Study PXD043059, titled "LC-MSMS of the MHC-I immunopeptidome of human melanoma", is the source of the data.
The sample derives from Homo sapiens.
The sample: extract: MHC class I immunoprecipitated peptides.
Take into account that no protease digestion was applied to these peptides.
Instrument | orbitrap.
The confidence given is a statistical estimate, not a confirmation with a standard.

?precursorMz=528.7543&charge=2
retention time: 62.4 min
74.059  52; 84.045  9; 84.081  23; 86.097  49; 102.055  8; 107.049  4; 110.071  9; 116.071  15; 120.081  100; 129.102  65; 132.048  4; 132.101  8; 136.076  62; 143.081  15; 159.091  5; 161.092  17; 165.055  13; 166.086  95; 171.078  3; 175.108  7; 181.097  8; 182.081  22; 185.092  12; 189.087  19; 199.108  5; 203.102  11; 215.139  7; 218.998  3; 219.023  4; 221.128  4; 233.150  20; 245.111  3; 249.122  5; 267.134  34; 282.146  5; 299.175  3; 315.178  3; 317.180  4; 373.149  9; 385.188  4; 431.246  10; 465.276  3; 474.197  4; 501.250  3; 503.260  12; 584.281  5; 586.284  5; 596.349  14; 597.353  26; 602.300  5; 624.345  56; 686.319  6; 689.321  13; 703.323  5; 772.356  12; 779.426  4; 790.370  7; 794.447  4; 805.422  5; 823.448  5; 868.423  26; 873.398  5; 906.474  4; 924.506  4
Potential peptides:
#1 STKWGETTF (confidence 99%)
Mods: none | Monoisotopic mass: 1055.4924 Da | Precursor mass error: +1.6 ppm | Cleavages seen: 6 of 8 | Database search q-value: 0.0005 | Organism: Homo sapiens | Precursor neutral mass: 1055.494 Da | Order not shown by the fragments: S1-T2, G5-E6
Peak identities: y1 at 166.086, y2 at 267.134, y7 at 868.423, b2 at 189.087, b3 at 317.180, b4 at 503.260, b6 at 689.321, b7 at 790.370, y2-H2O at 249.122, b2-H2O at 171.078, b3-H2O at 299.175, b7-H2O at 772.356, b8-H2O at 873.398, a2 at 161.092, internal-WGE at 373.149, internal-WGET at 474.197, imm T at 74.059, imm E-H2O at 84.045, imm K-NH3 at 84.081, imm E at 102.055, imm F at 120.081, imm W at 159.091